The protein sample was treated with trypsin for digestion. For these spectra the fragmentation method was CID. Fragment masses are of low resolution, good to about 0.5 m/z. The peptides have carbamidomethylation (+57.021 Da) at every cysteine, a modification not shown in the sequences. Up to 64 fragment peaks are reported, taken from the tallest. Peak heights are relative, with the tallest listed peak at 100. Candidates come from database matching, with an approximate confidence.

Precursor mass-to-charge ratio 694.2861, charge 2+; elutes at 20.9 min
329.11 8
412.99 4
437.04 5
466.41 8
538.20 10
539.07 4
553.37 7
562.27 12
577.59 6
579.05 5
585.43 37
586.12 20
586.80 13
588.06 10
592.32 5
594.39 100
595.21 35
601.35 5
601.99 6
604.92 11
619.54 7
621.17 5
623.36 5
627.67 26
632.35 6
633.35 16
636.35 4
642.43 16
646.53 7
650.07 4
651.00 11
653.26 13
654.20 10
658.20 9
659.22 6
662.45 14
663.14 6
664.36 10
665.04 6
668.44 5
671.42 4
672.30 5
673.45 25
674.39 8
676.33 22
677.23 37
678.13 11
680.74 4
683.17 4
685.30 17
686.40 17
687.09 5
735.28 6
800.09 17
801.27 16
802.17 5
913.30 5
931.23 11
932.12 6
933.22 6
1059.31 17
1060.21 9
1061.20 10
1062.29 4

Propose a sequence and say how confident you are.
1) TVQQMM(ox)DTM(ox)DR | fairly confident, 90%
2) TVQQM(ox)MDTM(ox)DR | doubtful, 5%

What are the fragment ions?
{"594.39": "y9++", "585.43": "y9-H2O++", "1059.31": "y8", "685.30": "parent-H2O++", "800.09": "y6", "653.26": "y5", "931.23": "y7", "538.20": "y4", "588.06": "b5", "1060.21": "y8 isotope", "329.11": "b3", "933.22": "b8-H2O", "735.28": "b6", "932.12": "y7 isotope", "437.04": "y3", "913.30": "y7-H2O", "539.07": "y4 isotope"}

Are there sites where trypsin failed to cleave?
No.

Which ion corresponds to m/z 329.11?
Peak m/z 329.11 -> b3: the first 3 residues (TVQ), charge 1+.

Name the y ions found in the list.
y3, y4, y5, y6, y7, y8 and y9.

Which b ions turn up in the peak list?
b3, b5 and b6.